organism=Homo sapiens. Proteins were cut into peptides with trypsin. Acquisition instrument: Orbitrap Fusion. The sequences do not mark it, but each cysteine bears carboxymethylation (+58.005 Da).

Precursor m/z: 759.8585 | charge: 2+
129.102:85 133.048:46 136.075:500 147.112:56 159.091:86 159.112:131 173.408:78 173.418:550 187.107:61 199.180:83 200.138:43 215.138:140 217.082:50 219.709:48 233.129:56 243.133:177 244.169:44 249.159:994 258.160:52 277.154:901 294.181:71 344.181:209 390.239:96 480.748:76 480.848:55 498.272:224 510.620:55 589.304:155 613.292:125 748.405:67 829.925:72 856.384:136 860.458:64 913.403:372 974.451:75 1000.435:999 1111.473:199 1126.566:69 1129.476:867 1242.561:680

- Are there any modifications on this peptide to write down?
  No, there is none to report.

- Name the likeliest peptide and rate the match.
  YLIESGNEDGFFK - very high, 99%

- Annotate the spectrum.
  y9 1000.435 | a2 249.159 | b2 277.154 | y10 1129.476 | y11 1242.561 | immonium Y 136.075 | y8 913.403 | y4 498.272 | y10-H2O 1111.473 | internal IE 243.133 | internal IE-CO 215.138 | y7 856.384 | y5 613.292 | b3 390.239 | y1-H2O 129.102 | y2 294.181 | y1 147.112 | internal ES 217.082

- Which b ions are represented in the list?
  b2 and b3.

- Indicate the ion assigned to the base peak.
  The identity of the m/z 1000.435 peak is y9: the last 9 residues (SGNEDGFFK), charge 1+.

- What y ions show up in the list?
  y1, y2, y4, y5, y7, y8, y9, y10 and y11.

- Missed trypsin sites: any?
  There are none.